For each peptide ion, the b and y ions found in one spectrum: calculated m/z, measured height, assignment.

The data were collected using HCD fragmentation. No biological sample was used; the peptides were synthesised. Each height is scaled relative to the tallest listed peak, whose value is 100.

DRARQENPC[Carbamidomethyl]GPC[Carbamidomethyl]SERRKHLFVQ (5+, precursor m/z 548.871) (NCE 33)
147.076 100 <y1>
246.145 9 <y2>
250.140 3 <b4++>
272.135 1 <b2>
314.170 1 <b5++>
323.162 4 <b8+++>
378.691 15 <b6++>
435.712 74 <b7++>
484.239 4 <b8++>
499.274 1 <b4>
564.254 4 <b9++>
592.765 9 <b10++>
624.310 6 <y15+++>
778.909 1 <y12++>
807.420 3 <y13++>
829.344 3 <b14++>
832.401 2 <b20+++>
870.418 1 <b7>

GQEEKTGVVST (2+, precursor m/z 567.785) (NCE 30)
120.066 40 <y1>
186.087 53 <b2>
207.098 100 <y2>
306.166 7 <y3>
315.130 13 <b3>
365.672 2 <b7++>
415.206 6 <b8++>
444.173 7 <b4>
464.740 3 <b9++>
508.256 6 <b10++>
563.304 3 <y6>
572.267 9 <b5>
673.315 5 <b6>
691.398 10 <y7>
730.337 10 <b7>
820.441 11 <y8>
829.405 75 <b8>
928.473 64 <b9>
949.484 37 <y9>
1015.505 8 <b10>

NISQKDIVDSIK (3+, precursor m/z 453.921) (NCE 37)
147.113 74 <y1>
260.197 29 <y2>
286.164 2 <b5++>
315.166 5 <b3>
343.677 2 <b6++>
347.229 61 <y3>
462.256 90 <y4>
561.324 100 <y5>
566.814 3 <y10++>
571.320 13 <b5>
674.408 26 <y6>
686.347 19 <b6>
789.435 40 <y7>
799.431 3 <b7>
917.530 5 <y8>

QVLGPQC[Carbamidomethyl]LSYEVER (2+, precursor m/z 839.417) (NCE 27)
175.119 11 <y1>
228.134 62 <b2>
304.162 12 <y2>
341.218 30 <b3>
398.240 11 <b4>
403.230 14 <y3>
495.293 4 <b5>
528.245 3 <y8++>
532.273 14 <y4>
592.274 3 <y9++>
623.351 4 <b6>
640.801 100 <y10++>
669.311 67 <y11++>
695.336 19 <y5>
725.853 96 <y12++>
782.368 55 <y6>
783.382 15 <b7>
895.452 29 <y7>
896.466 10 <b8>
1055.483 45 <y8>
1183.541 10 <y9>
1280.594 54 <y10>
1337.615 100 <y11>
1450.699 47 <y12>

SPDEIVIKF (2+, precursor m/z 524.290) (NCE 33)
166.086 41 <y1>
185.092 37 <b2>
294.181 100 <y2>
300.119 29 <b3>
407.265 30 <y3>
429.162 54 <b4>
441.750 3 <b8++>
480.774 82 <y8++>
506.334 26 <y4>
542.246 53 <b5>
619.418 18 <y5>
641.314 60 <b6>
748.460 16 <y6>
754.398 11 <b7>
863.487 43 <y7>
882.493 1 <b8>
960.540 7 <y8>